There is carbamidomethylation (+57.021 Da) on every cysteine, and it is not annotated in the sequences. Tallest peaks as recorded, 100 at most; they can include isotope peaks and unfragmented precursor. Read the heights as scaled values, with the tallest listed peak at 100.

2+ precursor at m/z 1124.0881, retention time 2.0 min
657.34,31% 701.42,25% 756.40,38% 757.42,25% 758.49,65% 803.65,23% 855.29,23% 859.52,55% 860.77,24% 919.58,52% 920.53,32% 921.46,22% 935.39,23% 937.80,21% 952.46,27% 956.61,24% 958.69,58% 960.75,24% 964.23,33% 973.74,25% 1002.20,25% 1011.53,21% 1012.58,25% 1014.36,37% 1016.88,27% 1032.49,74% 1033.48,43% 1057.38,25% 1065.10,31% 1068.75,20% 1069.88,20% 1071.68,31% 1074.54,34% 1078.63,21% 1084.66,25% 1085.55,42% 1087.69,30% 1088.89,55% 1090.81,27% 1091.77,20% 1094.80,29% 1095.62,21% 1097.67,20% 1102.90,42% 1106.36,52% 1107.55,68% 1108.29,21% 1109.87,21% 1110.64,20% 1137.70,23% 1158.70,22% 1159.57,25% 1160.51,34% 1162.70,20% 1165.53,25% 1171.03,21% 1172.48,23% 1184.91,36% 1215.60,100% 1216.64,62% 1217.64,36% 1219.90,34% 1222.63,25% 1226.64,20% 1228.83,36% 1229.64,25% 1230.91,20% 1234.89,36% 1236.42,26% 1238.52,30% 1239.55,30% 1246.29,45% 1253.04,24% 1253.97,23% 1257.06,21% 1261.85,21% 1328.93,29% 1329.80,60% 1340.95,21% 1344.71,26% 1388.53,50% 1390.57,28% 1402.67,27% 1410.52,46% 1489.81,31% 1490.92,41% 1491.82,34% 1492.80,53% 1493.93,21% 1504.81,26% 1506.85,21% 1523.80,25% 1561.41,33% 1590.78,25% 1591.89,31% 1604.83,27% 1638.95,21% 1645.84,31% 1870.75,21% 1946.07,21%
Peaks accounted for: y_7 = 701.42; y_8 = 758.49; y_9 = 859.52; y_10 = 958.69; y_11 = 1087.69; y_12 = 1158.70; y_13 = 1215.60; y_14 = 1328.93; y_15 = 1491.82; y_16 = 1590.78; b_6 = 657.34; b_7 = 756.40; b_8 = 919.58; b_9 = 1032.49; b_11 = 1160.51; b_13 = 1388.53; b_14 = 1489.81; b_8 M+1 = 920.53; b_9 M+1 = 1033.48; y_13 M+1 = 1216.64
Candidate peptides: {"[Acetyl]-LDESGIVYIGAEVTGGDILVGK": "40%", "another sequence or form": "60%"}

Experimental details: Digested with trypsin. Note that the instrument was LTQ Orbitrap Velos. Fragment masses are of low resolution, good to about 0.5 m/z.